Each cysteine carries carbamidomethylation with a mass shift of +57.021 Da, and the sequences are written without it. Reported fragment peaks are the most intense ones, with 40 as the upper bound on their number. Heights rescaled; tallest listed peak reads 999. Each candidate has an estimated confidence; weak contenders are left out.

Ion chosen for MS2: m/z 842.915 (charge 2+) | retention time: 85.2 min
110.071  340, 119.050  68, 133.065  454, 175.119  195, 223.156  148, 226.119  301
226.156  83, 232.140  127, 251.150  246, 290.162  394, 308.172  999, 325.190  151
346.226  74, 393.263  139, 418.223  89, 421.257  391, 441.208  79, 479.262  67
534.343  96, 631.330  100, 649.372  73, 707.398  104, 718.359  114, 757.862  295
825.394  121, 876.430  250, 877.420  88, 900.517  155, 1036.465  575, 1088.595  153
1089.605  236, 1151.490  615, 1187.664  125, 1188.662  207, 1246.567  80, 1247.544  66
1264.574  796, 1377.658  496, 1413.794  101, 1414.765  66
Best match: GIHLLDCGTSGGVWGR
Match probability: 0.99
Modified residues: only the fixed ones
Chemical formula: C72H113N23O22S
Intensity explained: 72%
Backbone bonds with an ion: 11 of 15
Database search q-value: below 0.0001
Organism: Mycobacterium tuberculosis
Order not fixed by the main ion series: G1-I2, G8-T9, G11-V13
Explained peaks: 110.071 H immonium, 175.119 y1, 223.156 int(IH-CO), 232.140 y2, 251.150 int(IH), 290.162 b3-H2O, 308.172 b3, 393.263 a4, 418.223 y3, 421.257 b4, 479.262 int(HLLD), 534.343 b5, 631.330 y6, 649.372 b6, 718.359 y7, 757.862 y14 2+, 876.430 y9, 1036.465 y10, 1151.490 y11, 1246.567 y12-H2O, 1247.544 y12-NH3, 1264.574 y12, 1377.658 y13

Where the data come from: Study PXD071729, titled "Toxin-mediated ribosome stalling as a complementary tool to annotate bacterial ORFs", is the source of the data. The origin of the sample is Mycobacterium tuberculosis H37Rv. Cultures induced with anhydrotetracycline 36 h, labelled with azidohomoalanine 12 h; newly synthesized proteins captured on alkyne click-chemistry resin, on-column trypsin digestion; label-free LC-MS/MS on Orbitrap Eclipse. Proteins were proteolysed with trypsin. The mass spectrometer was Orbitrap Eclipse.